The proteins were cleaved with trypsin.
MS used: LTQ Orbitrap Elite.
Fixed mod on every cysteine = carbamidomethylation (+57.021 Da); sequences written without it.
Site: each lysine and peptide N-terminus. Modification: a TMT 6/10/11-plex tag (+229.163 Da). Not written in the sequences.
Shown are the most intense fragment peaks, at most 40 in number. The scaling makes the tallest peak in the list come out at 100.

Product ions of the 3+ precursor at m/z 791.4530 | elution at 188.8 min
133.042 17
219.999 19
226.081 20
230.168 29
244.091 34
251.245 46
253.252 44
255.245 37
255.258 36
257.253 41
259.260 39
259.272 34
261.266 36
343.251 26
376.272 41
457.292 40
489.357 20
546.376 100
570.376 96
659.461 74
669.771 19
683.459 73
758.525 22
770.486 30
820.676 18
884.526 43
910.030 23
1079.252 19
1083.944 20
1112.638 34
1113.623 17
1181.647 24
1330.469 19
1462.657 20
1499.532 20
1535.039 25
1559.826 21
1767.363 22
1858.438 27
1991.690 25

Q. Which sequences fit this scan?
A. LNIISNLDCVNEVIGIK (confidence 99%)

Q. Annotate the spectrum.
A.
133.042	imm C(cam)
226.081	internal NE-H2O
230.168	whole tag
244.091	internal NE
343.251	b1
376.272	y1
457.292	b2
489.357	y2
546.376	y3
570.376	b3
659.461	y4
683.459	b4
758.525	y5
770.486	b5
884.526	b6
1112.638	b8